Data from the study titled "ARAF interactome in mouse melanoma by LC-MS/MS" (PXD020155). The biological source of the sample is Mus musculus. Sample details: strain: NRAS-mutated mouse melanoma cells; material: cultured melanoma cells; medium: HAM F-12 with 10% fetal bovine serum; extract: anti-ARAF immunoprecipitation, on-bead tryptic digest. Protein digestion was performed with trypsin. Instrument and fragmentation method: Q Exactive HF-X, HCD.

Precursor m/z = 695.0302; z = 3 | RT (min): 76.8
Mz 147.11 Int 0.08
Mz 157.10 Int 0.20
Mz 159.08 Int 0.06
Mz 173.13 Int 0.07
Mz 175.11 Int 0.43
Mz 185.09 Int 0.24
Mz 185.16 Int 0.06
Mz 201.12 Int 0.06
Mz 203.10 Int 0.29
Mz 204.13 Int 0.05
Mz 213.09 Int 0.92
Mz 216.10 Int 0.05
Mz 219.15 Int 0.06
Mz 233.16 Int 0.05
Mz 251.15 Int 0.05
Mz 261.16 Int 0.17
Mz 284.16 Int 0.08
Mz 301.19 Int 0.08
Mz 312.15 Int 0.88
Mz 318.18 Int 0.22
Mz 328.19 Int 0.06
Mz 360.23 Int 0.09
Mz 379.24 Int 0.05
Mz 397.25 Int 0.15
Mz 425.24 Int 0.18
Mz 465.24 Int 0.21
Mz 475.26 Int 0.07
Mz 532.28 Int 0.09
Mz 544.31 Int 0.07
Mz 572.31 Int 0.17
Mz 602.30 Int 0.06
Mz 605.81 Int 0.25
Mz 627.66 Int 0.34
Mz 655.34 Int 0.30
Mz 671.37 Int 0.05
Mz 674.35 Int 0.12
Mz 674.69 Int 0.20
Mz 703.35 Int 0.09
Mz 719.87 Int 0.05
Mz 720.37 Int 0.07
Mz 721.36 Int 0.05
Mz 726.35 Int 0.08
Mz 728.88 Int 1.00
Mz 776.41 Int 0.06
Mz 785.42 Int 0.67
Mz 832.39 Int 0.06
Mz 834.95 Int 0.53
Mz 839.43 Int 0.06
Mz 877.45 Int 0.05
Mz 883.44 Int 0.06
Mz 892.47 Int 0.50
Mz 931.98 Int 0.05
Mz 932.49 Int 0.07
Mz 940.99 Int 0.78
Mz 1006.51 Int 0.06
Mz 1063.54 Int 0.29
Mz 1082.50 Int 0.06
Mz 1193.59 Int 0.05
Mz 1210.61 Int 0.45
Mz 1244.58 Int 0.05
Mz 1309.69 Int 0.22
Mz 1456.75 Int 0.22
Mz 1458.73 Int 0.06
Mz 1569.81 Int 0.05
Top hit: TTPDVIFVFGFRTHFGGGK
Assignment confidence: secure
Modified residues: none
Monoisotopic mass: 2082.0687 Da
Share of listed intensity explained: 82%
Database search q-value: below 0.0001
Protein's organism: Mus musculus
Residues the ladder does not order: G10-R12, T13-H14
Ion assignments:
ion	m/z
y1	147.11
a2	175.11
b2-H2O	185.09
b2	203.10
y2	204.13
int. PD	213.09
y3	261.16
int. PDV	312.15
y4	318.18
int. DVI	328.19
int. VIF	360.23
int. PDVI	425.24
y5	465.24
int. DVIF	475.26
y10 2+	532.28
int. PDVIF	572.31
y11 2+	605.81
y17 3+	627.66
y12 2+	655.34
int. PDVIFV	671.37
y7	703.35
y13-H2O 2+	719.87
y13-NH3 2+	720.37
y13 2+	728.88
y14-H2O 2+	776.41
y14 2+	785.42
y15 2+	834.95
y16 2+	892.47
y17-NH3 2+	932.49
y17 2+	940.99
y10	1063.54
y11-NH3	1193.59
y11	1210.61
y12	1309.69
y13	1456.75